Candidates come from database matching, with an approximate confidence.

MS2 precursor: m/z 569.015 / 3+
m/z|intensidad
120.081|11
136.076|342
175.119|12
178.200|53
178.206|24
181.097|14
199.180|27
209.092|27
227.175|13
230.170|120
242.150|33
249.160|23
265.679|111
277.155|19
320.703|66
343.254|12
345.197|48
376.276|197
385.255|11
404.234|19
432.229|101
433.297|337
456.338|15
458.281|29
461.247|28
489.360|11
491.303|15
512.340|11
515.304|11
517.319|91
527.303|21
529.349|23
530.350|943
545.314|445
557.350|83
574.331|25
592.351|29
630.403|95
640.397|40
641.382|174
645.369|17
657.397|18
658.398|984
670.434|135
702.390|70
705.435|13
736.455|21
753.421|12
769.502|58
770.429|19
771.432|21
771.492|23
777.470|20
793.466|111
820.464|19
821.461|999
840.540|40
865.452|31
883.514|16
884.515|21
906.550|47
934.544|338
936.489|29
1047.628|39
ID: [+229.1629]-DSLIYLLQPGK[+229.1629]
Match probability: 99%
Calculated mass: 1704.0228 Da
Explained intensity: 84%
Bond coverage: 10 of 10
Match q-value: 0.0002
Protein match: Thiamine pyrophosphokinase 1 (Tpk1, Q9R0M5)
Position in protein: 159-169
Neutral mass: 1704.023 Da
Order not shown by the fragments: none
Peak annotations: imm Y 136.076, LI-CO internal 199.180, LI internal 227.175, tag ion 230.170, LQ internal 242.150, IY-CO internal 249.160, y3++ 265.679, IY internal 277.155, b1 345.197, y1 376.276, a2 404.234, b2 432.229, y2 433.297, y3-H2O 512.340, a3 517.319, b3-H2O 527.303, y3 530.350, b3 545.314, a4 630.403, y4-H2O 640.397, y4-NH3 641.382, b4 658.398, y5 771.492, a5 793.466, b5 821.461, a6 906.550, b6 934.544, b7 1047.628
Likely interfering peptide: [+229.1629]-DIVLVAYGALGTQR (3+), giving y1 175.119, b2 458.281, y4 461.247, b3 557.350, y5 574.331, y6 645.369, b4 670.434, y7 702.390, b5 769.502, b6 840.540, y8 865.452, y9 936.489

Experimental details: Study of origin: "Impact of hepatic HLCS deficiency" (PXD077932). The biological material was derived from Mus musculus. Sample details: run type: fraction series; material: liver; genotype: Hlcs floxed; time: 24 h fasted; tmt mix: eGFP-injected control and iCre-injected Hlcs liver knockout; fraction: 12. Protease used: trypsin. Instrument: Orbitrap Fusion Lumos; fragmentation: HCD.